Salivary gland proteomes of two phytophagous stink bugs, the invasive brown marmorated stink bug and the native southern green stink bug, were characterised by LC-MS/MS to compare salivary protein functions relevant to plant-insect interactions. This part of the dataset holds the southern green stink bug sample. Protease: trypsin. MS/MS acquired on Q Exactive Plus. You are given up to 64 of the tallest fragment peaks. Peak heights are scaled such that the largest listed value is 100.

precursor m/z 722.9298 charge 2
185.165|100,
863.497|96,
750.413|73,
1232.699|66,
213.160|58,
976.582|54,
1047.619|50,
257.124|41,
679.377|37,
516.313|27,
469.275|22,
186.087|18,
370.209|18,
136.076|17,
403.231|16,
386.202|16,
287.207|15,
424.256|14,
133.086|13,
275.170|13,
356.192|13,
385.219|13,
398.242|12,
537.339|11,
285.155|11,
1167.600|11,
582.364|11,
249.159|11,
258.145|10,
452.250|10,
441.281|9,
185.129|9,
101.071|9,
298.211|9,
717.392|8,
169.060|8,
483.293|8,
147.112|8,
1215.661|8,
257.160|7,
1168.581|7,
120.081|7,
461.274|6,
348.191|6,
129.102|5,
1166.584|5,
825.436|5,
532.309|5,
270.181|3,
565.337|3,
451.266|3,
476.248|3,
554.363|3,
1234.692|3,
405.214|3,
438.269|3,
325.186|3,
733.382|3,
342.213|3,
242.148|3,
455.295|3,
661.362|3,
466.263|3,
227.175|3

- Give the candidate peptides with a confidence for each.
  1. LVGQAIIAYLQQK: firm, 99%

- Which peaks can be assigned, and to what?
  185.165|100 [a2],
863.497|96 [y7],
750.413|73 [y6],
1232.699|66 [y11],
213.160|58 [b2],
976.582|54 [y8],
1047.619|50 [y9],
257.124|41 [QQ internal],
679.377|37 [y5],
516.313|27 [y4],
469.275|22 [b5],
186.087|18 [GQ internal],
370.209|18 [LQQ internal],
136.076|17 [imm Y],
403.231|16 [y3],
386.202|16 [y3-NH3],
287.207|15 [unknown],
424.256|14 [unknown],
133.086|13 [unknown],
275.170|13 [y2],
356.192|13 [VGQA internal],
385.219|13 [y3-H2O],
398.242|12 [b4],
537.339|11 [unknown],
285.155|11 [VGQ internal],
1167.600|11 [unknown],
582.364|11 [b6],
249.159|11 [unknown],
258.145|10 [y2-NH3],
452.250|10 [b5-NH3],
441.281|9 [a5],
185.129|9 [AI internal],
101.071|9 [imm Q],
298.211|9 [AII internal],
717.392|8 [unknown],
169.060|8 [unknown],
483.293|8 [unknown],
147.112|8 [y1],
1215.661|8 [unknown],
257.160|7 [y2-H2O],
1168.581|7 [unknown],
120.081|7 [unknown],
461.274|6 [IIAY internal],
348.191|6 [IAY internal],
129.102|5 [y1-H2O],
1166.584|5 [unknown],
825.436|5 [unknown],
532.309|5 [unknown],
270.181|3 [b3],
565.337|3 [b6-NH3],
451.266|3 [b5-H2O],
476.248|3 [AYLQ internal],
554.363|3 [a6],
1234.692|3 [unknown],
405.214|3 [YLQ internal],
438.269|3 [unknown],
325.186|3 [unknown],
733.382|3 [y6-NH3],
342.213|3 [unknown],
242.148|3 [LQ internal],
455.295|3 [unknown],
661.362|3 [unknown],
466.263|3 [unknown],
227.175|3 [II internal]